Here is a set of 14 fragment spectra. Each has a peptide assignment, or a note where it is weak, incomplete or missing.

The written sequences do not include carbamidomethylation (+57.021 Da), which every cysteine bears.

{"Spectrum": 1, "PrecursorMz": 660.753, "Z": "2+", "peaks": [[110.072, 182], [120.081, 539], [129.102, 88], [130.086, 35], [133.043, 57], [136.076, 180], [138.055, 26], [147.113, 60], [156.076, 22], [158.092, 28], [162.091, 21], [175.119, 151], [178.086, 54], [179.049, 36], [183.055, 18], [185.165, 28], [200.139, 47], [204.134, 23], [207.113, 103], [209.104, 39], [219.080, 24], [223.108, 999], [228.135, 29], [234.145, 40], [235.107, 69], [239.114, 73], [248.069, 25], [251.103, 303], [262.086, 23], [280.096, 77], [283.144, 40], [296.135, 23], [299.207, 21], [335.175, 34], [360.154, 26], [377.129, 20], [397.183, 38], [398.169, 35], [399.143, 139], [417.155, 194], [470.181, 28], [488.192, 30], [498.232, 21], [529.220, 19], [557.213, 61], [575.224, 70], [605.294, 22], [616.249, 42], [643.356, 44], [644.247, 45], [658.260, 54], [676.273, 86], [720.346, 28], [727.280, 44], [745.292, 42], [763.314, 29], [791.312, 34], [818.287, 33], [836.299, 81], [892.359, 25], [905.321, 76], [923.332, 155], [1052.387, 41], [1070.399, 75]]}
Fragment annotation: 110.072: immonium H; 120.081: immonium F; 133.043: immonium C(cam); 136.076: immonium Y; 179.049: y1; 207.113: int. FS-28; 209.104: int. AH; 223.108: a2; 235.107: int. FS; 239.114: int. HT; 248.069: int. SC; 251.103: b2; 262.086: y2-18; 280.096: y2; 296.135: int. SAH; 397.183: int. TSAH; 398.169: b3; 399.143: y3-18; 417.155: y3; 470.181: y4-18; 488.192: y4; 557.213: y5-18; 575.224: y5; 658.260: y6-18; 676.273: y6; 818.287: y7-18; 836.299: y7; 905.321: y8-18; 923.332: y8; 1052.387: y9-18; 1070.399: y9
Peptide candidates:
* SYFSCTSAHTC [high]
Matched intensity: 76% | Precursor neutral mass: 1319.491 Da

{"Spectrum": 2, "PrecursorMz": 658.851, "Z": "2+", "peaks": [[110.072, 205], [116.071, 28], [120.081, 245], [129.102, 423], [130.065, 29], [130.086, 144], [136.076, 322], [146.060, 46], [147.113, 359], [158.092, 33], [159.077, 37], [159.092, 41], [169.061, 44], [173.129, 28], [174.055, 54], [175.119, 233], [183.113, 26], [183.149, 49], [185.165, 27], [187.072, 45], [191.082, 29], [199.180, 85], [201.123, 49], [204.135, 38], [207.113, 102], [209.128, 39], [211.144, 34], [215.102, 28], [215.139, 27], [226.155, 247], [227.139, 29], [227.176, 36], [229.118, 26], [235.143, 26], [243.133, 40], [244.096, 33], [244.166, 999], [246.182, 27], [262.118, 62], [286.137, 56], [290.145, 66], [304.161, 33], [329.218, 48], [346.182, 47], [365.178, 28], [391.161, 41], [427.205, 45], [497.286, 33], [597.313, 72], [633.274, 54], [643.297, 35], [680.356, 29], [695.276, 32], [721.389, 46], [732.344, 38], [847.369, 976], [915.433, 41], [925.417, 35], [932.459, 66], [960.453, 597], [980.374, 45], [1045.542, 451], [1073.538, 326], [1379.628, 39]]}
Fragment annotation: 129.102: y1-18; 130.086: y1-17; 147.113: y1; 159.092: immonium W; 183.149: int. IP-28; 199.180: int. LI-28; 201.123: int. DL-28; 211.144: int. IP; 215.102: int. VD; 226.155: y2-18; 227.139: y2-17; 227.176: int. LI; 229.118: int. DL; 244.166: y2; 633.274: b5; 732.344: b6; 847.369: b7; 932.459: a8; 960.453: b8; 1045.542: a9; 1073.538: b9
Peptide candidates:
* GRDW[Trp->Kynurenin]NVDLIPK [fairly high]
Matched intensity: 66% | Precursor neutral mass: 1315.687 Da

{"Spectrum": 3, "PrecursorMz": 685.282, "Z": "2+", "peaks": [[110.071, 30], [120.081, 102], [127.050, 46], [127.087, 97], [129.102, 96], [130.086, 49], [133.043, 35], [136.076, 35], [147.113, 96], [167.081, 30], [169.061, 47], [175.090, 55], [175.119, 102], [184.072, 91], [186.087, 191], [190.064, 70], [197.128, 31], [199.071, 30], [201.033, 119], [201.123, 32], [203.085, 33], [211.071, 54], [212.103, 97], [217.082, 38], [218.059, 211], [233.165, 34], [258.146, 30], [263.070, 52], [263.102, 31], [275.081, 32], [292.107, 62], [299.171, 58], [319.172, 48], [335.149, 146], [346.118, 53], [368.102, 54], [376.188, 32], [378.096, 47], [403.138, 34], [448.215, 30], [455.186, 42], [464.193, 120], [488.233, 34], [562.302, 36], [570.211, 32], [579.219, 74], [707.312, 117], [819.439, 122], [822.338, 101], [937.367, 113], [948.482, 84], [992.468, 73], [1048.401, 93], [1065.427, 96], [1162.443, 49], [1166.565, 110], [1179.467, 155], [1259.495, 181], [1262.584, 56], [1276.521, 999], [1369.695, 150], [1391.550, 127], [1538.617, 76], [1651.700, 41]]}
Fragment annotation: 129.102: y1-18; 130.086: y1-17; 147.113: y1; 199.071: b2-64; 258.146: y2-18; 263.070: b2; 378.096: b3; 448.215: y7^2+; 992.468: y8
Peptide candidates:
* M[Oxidation]DDPTVNW[Trp->Kynurenin]DEK [very low]
Precursor neutral mass: 1368.549 Da

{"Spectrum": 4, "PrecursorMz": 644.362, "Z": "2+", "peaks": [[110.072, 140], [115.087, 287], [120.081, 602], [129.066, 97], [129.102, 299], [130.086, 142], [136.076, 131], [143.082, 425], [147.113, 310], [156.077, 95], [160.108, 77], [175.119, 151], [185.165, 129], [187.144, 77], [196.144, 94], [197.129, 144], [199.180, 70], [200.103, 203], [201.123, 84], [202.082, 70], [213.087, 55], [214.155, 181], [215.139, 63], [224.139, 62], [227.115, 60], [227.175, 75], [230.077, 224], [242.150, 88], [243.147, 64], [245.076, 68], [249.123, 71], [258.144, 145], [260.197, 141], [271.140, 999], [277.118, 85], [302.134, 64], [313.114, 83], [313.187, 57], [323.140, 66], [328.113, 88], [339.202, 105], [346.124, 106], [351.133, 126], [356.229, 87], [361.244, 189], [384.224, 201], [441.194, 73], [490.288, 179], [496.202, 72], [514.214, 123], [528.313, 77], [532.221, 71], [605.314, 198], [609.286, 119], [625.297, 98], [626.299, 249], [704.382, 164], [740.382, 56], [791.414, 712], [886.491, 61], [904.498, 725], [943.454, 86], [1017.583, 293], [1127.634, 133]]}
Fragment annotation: 115.087: a2; 129.102: y1-18; 130.086: y1-17; 143.082: b2; 147.113: y1; 187.144: int. TI-28; 197.129: int. TI-18; 199.180: int. IL-28; 200.103: int. AQ; 201.123: int. LS; 214.155: int. QI-28; 215.139: int. TI; 227.175: int. IL; 242.150: int. QI; 243.147: a3; 245.076: int. DE; 260.197: y2; 271.140: b3; 302.134: int. SVD; 313.187: int. AQI; 328.113: int. DET-18; 346.124: int. DET; 356.229: a4; 361.244: y3; 384.224: b4; 490.288: y4; 605.314: y5; 704.382: y6; 791.414: y7; 886.491: y8-18; 904.498: y8; 1017.583: y9; 1127.634: y10-18
Peptide candidates:
* AAQILSVDETIK [high]
Matched intensity: 65% | Precursor neutral mass: 1286.709 Da

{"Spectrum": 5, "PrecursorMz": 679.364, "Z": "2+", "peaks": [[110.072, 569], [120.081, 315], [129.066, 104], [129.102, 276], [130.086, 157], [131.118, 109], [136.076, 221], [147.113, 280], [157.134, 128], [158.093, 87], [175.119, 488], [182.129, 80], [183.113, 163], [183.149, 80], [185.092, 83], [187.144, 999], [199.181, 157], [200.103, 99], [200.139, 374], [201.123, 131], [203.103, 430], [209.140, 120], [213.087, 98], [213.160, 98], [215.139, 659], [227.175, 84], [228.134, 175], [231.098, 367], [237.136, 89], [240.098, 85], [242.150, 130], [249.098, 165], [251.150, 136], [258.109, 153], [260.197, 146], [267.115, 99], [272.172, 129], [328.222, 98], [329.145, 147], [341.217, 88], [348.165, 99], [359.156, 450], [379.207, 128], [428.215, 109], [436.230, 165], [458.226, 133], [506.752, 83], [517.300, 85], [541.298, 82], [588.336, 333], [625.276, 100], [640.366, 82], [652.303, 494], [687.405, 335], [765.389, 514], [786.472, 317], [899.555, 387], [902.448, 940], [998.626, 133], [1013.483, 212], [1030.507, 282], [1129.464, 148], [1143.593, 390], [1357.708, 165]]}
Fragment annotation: 110.072: immonium H; 158.093: y1-17; 175.119: y1; 183.113: int. LS-18; 187.144: a2; 199.181: int. IL-28; 201.123: int. LS; 215.139: b2; 227.175: int. IL; 242.150: int. LQ; 251.150: int. HL; 328.222: b3; 348.165: y2-17; 379.207: int. LQH; 436.230: y3; 506.752: y8-18^2+; 652.303: y5; 765.389: y6; 902.448: y7; 1013.483: y8-17; 1030.507: y8; 1143.593: y9
Peptide candidates:
* TILQHLSEAW[Trp->Kynurenin]R [fairly high]
Matched intensity: 48% | Precursor neutral mass: 1356.713 Da

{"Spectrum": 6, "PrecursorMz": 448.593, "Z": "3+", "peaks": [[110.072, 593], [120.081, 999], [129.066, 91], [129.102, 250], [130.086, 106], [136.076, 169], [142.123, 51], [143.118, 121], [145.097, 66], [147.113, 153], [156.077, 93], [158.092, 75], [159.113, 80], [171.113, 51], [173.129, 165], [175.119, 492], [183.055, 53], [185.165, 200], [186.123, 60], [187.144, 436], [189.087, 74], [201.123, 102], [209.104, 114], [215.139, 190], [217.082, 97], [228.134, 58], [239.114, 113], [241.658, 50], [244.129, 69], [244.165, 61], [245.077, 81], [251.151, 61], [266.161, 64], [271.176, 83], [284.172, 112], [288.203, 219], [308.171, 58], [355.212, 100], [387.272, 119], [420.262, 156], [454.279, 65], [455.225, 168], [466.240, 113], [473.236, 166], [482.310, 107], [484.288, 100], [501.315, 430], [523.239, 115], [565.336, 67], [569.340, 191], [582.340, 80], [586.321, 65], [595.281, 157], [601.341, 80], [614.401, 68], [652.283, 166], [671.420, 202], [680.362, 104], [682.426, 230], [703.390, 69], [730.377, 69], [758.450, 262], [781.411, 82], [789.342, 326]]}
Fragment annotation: 158.092: y1-17; 175.119: y1; 244.129: b2; 271.176: y2-17; 288.203: y2; 387.272: y3; 455.225: b5-18; 473.236: b5; 484.288: y4-17; 501.315: y4; 586.321: b6; 614.401: y5; 671.420: y6; 730.377: b8; 758.450: y7
Peptide candidates:
* KDAGTISGLNVLR [high]
Matched intensity: 26% | Precursor neutral mass: 1342.757 Da

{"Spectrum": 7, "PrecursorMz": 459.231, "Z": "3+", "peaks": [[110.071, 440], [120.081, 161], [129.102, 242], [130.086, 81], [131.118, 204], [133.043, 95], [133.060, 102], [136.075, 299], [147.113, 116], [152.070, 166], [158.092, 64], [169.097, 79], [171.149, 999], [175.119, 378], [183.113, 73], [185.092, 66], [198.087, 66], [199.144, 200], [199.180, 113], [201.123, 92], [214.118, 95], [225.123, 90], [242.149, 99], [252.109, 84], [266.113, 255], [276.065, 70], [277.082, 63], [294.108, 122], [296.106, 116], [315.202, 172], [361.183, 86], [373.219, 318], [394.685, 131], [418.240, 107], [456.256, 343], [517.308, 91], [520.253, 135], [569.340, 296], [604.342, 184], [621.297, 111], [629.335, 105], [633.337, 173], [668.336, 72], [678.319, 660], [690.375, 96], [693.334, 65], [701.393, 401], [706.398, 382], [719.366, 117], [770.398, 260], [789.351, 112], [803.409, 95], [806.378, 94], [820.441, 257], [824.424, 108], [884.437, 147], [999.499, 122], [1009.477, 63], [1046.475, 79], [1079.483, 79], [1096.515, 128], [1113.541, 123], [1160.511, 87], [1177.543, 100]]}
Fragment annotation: -
Peptide candidates: not identified
Precursor neutral mass: 1374.671 Da

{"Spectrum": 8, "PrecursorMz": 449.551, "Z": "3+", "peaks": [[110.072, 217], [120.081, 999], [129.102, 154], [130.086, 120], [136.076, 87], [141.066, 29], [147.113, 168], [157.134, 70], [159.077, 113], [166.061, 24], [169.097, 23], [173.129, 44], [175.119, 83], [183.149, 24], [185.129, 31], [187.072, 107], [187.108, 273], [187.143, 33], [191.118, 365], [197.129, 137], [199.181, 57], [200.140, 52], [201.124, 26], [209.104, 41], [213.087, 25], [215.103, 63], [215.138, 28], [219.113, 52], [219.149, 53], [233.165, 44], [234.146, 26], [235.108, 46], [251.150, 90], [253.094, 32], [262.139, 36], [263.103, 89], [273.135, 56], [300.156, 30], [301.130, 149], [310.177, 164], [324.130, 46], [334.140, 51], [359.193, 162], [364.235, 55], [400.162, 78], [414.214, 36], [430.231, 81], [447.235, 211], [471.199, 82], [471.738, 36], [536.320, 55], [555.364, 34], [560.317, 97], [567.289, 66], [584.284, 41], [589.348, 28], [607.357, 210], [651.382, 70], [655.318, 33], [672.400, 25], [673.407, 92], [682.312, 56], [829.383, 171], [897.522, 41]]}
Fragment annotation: 110.072: immonium H; 120.081: immonium F; 129.102: y1-18; 130.086: y1-17; 147.113: y1; 157.134: int. AL-28; 159.077: int. DA-28; 169.097: int. AP; 185.129: int. AL; 187.072: int. DA; 191.118: a2; 209.104: int. HA; 213.087: int. PD; 219.113: b2; 235.108: int. FD-28; 253.094: int. DH; 262.139: y2; 263.103: int. FD; 300.156: int. DAL; 324.130: int. DHA; 334.140: b3; 359.193: y3; 400.162: int. FDH; 430.231: y4; 471.199: int. FDHA; 471.738: y8^2+; 567.289: y5; 682.312: y6; 829.383: y7
Peptide candidates:
* AFDALFDHAPDK [high]
Matched intensity: 58% | Precursor neutral mass: 1345.631 Da

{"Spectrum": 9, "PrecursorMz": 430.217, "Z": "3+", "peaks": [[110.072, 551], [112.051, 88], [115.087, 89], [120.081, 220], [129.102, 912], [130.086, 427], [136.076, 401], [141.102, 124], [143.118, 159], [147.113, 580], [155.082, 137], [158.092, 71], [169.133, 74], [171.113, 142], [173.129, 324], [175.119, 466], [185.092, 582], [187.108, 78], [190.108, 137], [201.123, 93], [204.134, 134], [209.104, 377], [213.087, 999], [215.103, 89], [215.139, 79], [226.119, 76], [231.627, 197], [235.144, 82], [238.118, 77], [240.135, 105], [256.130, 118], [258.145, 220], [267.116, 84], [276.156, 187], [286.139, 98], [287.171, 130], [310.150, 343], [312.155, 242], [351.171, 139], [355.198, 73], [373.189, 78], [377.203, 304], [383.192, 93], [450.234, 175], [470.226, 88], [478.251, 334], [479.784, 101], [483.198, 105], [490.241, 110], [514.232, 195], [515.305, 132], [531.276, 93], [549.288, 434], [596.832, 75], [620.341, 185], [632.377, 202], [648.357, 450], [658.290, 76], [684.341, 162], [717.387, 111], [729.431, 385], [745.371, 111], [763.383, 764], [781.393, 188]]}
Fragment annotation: 110.072: immonium H; 129.102: y1-18; 130.086: y1-17; 136.076: immonium Y; 147.113: y1; 187.108: y2-17; 204.134: y2; 209.104: b2; 238.118: int. TPG-18; 256.130: int. TPG; 287.171: y3-64; 310.150: b3; 351.171: y3; 450.234: y4-64; 514.232: y4; 620.341: y6-64; 684.341: y6; 781.393: y7
Peptide candidates:
* AHTPTPGIYM[Oxidation]GK [high]
Matched intensity: 36% | Precursor neutral mass: 1287.629 Da

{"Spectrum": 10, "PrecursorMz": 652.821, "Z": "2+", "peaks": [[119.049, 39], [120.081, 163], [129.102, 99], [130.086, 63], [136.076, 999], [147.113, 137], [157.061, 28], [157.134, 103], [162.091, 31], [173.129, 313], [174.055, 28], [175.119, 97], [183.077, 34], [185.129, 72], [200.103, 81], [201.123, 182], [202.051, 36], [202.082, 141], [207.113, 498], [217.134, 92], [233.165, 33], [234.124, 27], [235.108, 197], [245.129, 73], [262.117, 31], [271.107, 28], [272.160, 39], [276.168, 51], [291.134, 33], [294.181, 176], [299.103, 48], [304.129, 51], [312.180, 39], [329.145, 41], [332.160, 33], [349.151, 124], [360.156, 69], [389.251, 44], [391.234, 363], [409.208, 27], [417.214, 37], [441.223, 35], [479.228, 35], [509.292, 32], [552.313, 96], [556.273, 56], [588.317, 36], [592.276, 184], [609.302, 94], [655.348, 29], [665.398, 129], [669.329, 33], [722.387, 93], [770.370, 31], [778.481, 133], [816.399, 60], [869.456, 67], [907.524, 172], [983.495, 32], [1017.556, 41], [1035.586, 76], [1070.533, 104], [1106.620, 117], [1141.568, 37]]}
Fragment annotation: 120.081: immonium F; 129.102: y1-18; 130.086: y1-17; 136.076: immonium Y; 147.113: y1; 202.082: int. SN; 207.113: a2; 217.134: int. PF-28; 234.124: int. NF-28; 235.108: b2; 245.129: int. PF; 262.117: int. NF; 294.181: y2; 304.129: b3-18; 332.160: int. LW[Dioxidation]; 349.151: int. SNF; 391.234: y3; 479.228: int. FLW[Dioxidation]; 592.276: y4-17; 609.302: y4; 722.387: y5; 869.456: y6; 983.495: y7; 1070.533: y8; 1141.568: y9
Peptide candidates:
* YASNFLW[Dioxidation]PFK [fairly high]
Matched intensity: 60% | Precursor neutral mass: 1303.627 Da

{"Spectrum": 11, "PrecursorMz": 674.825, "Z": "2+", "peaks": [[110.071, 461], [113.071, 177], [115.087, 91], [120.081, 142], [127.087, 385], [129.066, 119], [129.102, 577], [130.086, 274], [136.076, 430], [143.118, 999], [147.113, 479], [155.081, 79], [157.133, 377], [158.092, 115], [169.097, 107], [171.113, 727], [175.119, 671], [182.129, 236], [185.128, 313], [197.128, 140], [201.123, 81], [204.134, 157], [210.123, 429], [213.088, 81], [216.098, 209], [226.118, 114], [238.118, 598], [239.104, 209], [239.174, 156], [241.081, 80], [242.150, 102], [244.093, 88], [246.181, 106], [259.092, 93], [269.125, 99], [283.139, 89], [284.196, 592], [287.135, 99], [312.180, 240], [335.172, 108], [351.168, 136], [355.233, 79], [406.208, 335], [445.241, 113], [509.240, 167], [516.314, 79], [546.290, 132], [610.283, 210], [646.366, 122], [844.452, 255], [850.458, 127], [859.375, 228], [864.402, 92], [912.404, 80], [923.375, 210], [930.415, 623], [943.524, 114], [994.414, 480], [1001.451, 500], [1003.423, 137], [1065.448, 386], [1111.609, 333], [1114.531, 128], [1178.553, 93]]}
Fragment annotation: 129.102: y1-18; 130.086: y1-17; 143.118: a2; 147.113: y1; 171.113: b2; 204.134: y2; 284.196: b3; 351.168: y3; 355.233: b4; 445.241: y5-64; 509.240: y5; 546.290: y6-64; 610.283: y6; 859.375: y9-64; 923.375: y9; 930.415: y10-64; 994.414: y10; 1001.451: y11-64; 1065.448: y11; 1114.531: y12-64
Peptide candidates:
* GILAAD[Dehydrated]ESTGTM[Oxidation]GK [medium]
* GILAADE[Dehydrated]STGTM[Oxidation]GK [very low]
Localization is not certain.
Precursor neutral mass: 1347.635 Da

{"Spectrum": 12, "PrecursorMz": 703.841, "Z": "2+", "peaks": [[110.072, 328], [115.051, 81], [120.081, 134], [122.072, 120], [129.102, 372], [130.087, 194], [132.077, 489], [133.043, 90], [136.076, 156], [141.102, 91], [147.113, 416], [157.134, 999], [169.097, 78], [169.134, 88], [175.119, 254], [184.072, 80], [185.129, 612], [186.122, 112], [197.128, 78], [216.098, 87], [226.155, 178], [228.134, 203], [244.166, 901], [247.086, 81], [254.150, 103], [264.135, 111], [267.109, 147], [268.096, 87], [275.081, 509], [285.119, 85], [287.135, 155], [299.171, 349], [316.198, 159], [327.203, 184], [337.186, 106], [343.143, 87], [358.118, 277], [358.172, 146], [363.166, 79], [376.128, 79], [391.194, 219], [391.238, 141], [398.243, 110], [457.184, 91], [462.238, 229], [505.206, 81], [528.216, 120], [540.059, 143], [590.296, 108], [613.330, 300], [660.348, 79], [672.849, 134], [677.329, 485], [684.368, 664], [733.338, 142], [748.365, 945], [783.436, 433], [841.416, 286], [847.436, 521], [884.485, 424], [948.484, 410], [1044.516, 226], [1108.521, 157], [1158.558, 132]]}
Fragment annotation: 129.102: y1-18; 130.087: y1-17; 133.043: immonium C(cam); 147.113: y1; 157.134: a2; 185.129: b2; 216.098: int. SQ; 226.155: y2-18; 228.134: int. LN; 244.166: y2; 247.086: int. NC-28; 275.081: int. NC; 287.135: int. ASQ; 299.171: b3; 327.203: y3-64; 358.118: int. NCT-18; 358.172: int. ASQA; 376.128: int. NCT; 398.243: y4-64; 462.238: y4; 590.296: y5; 613.330: y6-64; 677.329: y6; 684.368: y7-64; 748.365: y7; 783.436: y8-64; 847.436: y8; 884.485: y9-64; 948.484: y9; 1044.516: y10-64; 1108.521: y10; 1158.558: y11-64
Peptide candidates:
* ALNCTVASQAM[Oxidation]PK [high]
Matched intensity: 71% | Precursor neutral mass: 1405.667 Da

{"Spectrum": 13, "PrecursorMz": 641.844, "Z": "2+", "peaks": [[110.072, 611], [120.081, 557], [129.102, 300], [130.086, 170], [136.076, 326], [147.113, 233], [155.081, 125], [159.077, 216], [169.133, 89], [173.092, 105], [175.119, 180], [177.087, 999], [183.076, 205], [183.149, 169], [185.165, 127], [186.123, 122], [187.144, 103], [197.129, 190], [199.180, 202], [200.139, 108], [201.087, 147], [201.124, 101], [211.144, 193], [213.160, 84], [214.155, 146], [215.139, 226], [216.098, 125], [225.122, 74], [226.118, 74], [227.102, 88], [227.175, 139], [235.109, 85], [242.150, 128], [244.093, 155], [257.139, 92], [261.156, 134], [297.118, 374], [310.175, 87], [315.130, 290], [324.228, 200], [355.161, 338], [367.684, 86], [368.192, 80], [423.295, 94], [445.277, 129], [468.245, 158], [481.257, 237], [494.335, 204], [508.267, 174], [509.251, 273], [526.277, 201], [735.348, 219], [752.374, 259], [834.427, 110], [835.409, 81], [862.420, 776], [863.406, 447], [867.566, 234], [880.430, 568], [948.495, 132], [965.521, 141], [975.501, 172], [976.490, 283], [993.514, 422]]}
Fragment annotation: 110.072: immonium H; 120.081: immonium F; 159.077: y2-18; 177.087: y2; 187.144: int. IT-28; 197.129: int. IT-18; 199.180: int. LI-28; 214.155: a2; 215.139: int. IT; 225.122: b2-17; 227.102: int. PE; 227.175: int. LI; 242.150: b2; 355.161: int. PEQ; 367.684: b6-18^2+; 468.245: int. PEQL; 508.267: b4-18; 509.251: b4-17; 526.277: b4; 735.348: b6-17; 752.374: b6; 862.420: b7-18; 863.406: b7-17; 880.430: b7; 965.521: a8; 975.501: b8-18; 976.490: b8-17; 993.514: b8
Peptide candidates:
* QLFHPEQLITG [high]
Matched intensity: 59% | Precursor neutral mass: 1281.673 Da

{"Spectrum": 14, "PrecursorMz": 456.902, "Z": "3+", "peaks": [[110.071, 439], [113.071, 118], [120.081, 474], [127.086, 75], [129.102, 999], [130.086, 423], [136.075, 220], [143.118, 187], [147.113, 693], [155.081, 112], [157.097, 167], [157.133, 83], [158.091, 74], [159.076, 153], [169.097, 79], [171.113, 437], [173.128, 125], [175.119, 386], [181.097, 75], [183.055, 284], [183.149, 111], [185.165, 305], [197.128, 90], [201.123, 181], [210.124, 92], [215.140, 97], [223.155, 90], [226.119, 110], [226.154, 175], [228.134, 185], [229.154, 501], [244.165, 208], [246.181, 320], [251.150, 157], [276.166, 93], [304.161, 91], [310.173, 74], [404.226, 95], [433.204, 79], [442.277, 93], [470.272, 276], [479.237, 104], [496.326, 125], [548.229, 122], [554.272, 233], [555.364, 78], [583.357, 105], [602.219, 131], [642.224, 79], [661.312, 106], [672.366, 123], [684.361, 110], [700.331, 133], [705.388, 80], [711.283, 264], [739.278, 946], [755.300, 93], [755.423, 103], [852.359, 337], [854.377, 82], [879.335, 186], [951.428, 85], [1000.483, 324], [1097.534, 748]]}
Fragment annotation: 110.071: immonium H; 129.102: y1-18; 130.086: y1-17; 143.118: a2; 147.113: y1; 171.113: b2; 229.154: y2-17; 244.165: a3; 246.181: y2; 496.326: y4; 602.219: int. PGNW[Dioxidation]D; 739.278: int. PGNW[Dioxidation]DH; 1000.483: y8; 1097.534: y9
Peptide candidates:
* LGTPGNW[Dioxidation]DHIVK [fairly high]
Matched intensity: 47% | Precursor neutral mass: 1367.684 Da

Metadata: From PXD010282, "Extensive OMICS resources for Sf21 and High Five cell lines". The study covers Spodoptera frugiperda and Trichoplusia ni. Cleaved with trypsin. Processing: isotope clusters collapsed and converted to charge 1; other peaks left as measured.